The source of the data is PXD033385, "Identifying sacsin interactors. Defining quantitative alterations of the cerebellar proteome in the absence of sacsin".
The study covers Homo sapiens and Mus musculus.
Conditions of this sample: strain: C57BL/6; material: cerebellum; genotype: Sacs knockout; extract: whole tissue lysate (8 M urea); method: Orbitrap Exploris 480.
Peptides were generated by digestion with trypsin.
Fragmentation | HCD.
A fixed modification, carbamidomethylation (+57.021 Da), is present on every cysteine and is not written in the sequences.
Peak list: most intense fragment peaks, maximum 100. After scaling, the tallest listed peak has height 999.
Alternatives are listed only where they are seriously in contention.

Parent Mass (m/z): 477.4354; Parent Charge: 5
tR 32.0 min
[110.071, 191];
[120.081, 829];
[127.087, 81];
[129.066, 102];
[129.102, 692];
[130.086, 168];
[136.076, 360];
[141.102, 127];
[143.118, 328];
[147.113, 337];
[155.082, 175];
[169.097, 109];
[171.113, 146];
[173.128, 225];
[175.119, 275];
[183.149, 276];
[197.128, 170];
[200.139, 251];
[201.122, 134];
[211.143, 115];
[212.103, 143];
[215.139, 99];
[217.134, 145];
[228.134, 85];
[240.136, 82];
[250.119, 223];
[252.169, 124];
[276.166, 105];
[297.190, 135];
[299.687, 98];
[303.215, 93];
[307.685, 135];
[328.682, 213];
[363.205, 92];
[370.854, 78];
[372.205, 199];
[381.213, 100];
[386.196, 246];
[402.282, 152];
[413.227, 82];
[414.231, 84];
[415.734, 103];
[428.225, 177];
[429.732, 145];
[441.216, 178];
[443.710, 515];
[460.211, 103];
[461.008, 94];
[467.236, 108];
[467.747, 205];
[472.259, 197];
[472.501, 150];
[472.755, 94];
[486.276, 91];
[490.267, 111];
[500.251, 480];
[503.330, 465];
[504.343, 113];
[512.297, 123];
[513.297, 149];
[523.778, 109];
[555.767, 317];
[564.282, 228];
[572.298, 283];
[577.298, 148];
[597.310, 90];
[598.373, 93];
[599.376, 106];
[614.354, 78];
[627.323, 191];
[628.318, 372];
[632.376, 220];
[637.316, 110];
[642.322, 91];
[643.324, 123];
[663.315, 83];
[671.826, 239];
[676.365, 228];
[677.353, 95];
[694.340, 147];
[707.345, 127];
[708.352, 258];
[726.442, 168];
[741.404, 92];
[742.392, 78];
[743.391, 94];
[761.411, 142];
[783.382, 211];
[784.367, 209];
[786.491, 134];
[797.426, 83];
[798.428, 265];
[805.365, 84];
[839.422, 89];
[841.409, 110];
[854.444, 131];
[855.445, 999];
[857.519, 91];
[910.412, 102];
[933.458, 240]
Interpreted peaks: y1 175.119, y5 2+ 328.682, y6 2+ 386.196, y7 2+ 443.710, y8 2+ 500.251, y9 2+ 564.282, y11 2+ 628.318, y12 2+ 671.826, b2 228.134, y12-NH3 2+ 663.315, b8-H2O 910.412, b10-H2O 2+ 555.767, a2 200.139, Imm-H 110.071, Imm-F 120.081
Sequence: NLHQSNFSLSGAQIDDNNPRR
Certainty: firm, 99%
Also possible: none found
Monoisotopic mass: 2382.1425 Da
Mass error: -0.8 ppm
Share of listed intensity explained: 24%
Bond coverage: 9 of 20
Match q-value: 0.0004
Neutral mass: 2382.141 Da
Order not shown by the fragments: N1-L2, H3-L9, G11-A12, N17-R20